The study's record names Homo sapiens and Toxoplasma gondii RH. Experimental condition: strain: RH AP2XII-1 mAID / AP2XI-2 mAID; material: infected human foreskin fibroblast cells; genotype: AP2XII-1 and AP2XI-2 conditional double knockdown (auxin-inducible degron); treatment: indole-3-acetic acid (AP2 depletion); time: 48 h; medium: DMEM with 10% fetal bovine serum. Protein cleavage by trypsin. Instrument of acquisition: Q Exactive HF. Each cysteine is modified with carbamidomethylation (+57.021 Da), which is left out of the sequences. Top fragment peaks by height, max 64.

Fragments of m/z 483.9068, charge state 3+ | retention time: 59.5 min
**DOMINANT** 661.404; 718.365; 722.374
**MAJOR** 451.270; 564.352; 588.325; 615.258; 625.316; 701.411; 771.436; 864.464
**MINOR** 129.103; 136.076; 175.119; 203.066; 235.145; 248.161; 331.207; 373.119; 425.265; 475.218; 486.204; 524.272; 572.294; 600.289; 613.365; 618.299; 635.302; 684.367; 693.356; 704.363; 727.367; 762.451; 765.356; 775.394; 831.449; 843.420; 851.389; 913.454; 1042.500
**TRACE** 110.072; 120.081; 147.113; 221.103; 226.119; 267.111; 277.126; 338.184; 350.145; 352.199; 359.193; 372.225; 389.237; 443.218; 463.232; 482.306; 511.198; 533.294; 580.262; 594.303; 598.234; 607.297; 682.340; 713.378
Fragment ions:
147.113  y1
248.161  y2
524.272  y4
625.316  y5
722.374  y6
615.258  b5
129.103  y1-18
359.193  y3-18
704.363  y6-18
226.119  b2-17
598.234  b5-17
373.119  internal PCD
475.218  internal PTFE
486.204  internal PCDL
120.081  immonium F
Possible sequences:
  NKPCDLPTFETK	99%
Elemental formula: C63H100N16O21S
Monoisotopic mass: 1448.6970 Da
Mass error: +1.1 ppm
Bond coverage: 6 of 11
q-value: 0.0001
Organism: Toxoplasma gondii
Neutral mass: 1448.699 Da